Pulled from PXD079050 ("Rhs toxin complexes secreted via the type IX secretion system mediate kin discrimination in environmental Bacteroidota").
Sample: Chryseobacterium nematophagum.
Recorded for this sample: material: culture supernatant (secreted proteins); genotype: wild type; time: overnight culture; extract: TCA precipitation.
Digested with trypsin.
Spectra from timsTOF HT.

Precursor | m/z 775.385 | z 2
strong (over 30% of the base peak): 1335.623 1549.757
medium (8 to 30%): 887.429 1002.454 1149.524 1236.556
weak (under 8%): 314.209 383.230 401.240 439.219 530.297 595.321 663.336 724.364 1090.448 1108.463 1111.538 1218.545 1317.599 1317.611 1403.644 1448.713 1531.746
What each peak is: [(439.219, "y3 +YEK"), (595.321, "y4 +R"), (724.364, "y5 +E"), (887.429, "y6 +Y"), (1002.454, "y7 +D"), (1149.524, "y8 +F"), (1236.556, "y9 +S"), (1335.623, "y10 +V"), (1448.713, "y11 +I"), (314.209, "b3 +TIV"), (401.240, "b4 +S"), (663.336, "b6 +FD"), (1111.538, "b9 +YER"), (1403.644, "b11 +YE"), (1218.545, "y9-H2O"), (1317.611, "y10-H2O"), (383.230, "b4-H2O"), (530.297, "b5-H2O"), (1549.757, "p")]
Peptide call: TIVSFDYERYEK
Posterior probability: 99%
Mods: none
Molecular formula: C71H104N16O23
Theoretical neutral mass: 1548.7460 Da
Intensity explained: 97%
Cleavages seen: 10 of 11
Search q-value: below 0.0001
Neutral mass: 1548.755 Da
Order not shown by the fragments: Y10-E11